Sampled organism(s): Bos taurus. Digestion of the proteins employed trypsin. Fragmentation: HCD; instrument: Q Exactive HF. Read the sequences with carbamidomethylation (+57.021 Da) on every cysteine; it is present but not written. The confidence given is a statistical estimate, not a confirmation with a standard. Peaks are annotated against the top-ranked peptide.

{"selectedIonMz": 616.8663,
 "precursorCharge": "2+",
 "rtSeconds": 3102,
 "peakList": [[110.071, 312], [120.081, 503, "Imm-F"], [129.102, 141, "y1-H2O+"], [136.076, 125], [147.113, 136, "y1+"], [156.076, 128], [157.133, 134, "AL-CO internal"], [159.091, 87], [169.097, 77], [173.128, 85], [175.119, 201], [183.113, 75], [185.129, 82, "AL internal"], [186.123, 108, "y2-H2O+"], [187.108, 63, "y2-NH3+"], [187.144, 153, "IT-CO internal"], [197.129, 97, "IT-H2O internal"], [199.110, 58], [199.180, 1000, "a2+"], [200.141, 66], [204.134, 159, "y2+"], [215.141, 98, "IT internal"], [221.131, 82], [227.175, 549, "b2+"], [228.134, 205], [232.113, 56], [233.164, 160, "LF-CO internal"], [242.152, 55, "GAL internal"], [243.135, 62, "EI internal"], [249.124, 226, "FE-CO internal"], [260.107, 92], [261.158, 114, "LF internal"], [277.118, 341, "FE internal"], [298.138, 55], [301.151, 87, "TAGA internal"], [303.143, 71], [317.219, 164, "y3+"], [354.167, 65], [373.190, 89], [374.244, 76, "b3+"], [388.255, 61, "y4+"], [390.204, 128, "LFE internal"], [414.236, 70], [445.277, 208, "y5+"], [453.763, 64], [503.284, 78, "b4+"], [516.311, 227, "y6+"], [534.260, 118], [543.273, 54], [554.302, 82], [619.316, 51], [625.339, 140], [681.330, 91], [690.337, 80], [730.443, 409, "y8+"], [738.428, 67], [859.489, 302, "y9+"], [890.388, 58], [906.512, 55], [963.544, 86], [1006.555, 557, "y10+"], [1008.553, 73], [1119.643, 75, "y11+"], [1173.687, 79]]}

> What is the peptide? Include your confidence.
ILFEITAGALGK (confident, 99%)

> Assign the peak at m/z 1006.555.
Ion: y10+. m/z: 1006.555. Corresponds to the last 10 residues (FEITAGALGK), charge 1+.